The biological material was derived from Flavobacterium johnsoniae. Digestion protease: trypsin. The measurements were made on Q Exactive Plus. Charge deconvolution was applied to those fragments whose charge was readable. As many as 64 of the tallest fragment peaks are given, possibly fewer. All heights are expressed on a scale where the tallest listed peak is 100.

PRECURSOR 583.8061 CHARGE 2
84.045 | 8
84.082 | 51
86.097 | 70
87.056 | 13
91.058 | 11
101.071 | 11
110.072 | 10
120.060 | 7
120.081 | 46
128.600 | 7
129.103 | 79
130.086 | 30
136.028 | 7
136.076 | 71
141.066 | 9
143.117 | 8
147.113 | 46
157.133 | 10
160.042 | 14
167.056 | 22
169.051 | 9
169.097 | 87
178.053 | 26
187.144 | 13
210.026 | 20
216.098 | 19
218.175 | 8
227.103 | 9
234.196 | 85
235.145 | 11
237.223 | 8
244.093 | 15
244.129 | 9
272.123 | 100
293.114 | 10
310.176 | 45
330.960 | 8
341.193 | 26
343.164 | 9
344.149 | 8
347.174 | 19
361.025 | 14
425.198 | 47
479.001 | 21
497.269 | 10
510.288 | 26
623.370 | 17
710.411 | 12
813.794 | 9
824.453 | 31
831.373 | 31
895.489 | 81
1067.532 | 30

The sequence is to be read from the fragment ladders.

Precursor record: m/z 583.8061 | charge 2+ | neutral mass 1165.598 Da.

y series, read from the C-terminus, starting from water plus a proton (19.018):
y1 147.113: +128.095 = K
y2 310.176: +163.063 = Y
y4 510.288: +200.112 = a gap that may be L/I + S, or T + V (this step gives no order)
y5 623.370: +113.082 = L/I
y6 710.411: +87.041 = S
y7 824.453: +114.042 = N
y8 895.489: +71.036 = A
y(n) 1067.532: +172.043 = a gap that may be D + G (this step gives no order)
The gap from the last y ion to the whole peptide (MH+) is 99.07, which corresponds to V

Series: b; read from: N-terminus; start: a proton (1.007):
b2 272.123: +271.116 = a gap that may be D + R (this step gives no order)
b3 343.164: +71.041 = A

Reading, N- to C-terminus: V[172.043]ANSL[200.112]YK (unresolved stretches are given as masses). Each L may be isoleucine.

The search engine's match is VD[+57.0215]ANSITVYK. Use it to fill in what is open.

172.043: D[+57.0215], 172.048 by calculation
200.112: TV, 200.116 by calculation
Its calculated mass is 1165.598 Da, and the precursor gives 1165.598.

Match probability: 85%
Marked peaks:
84.082: imm K-NH3
86.097: imm L/I
87.056: imm N
129.103: y1-H2O
130.086: y1-NH3
136.076: imm Y
147.113: y1
216.098: int(D[+57.0215]A-CO)
244.093: int(D[+57.0215]A)
244.129: a2
272.123: b2
310.176: y2
343.164: b3
510.288: y4
623.370: y5
710.411: y6
824.453: y7
895.489: y8
1067.532: y9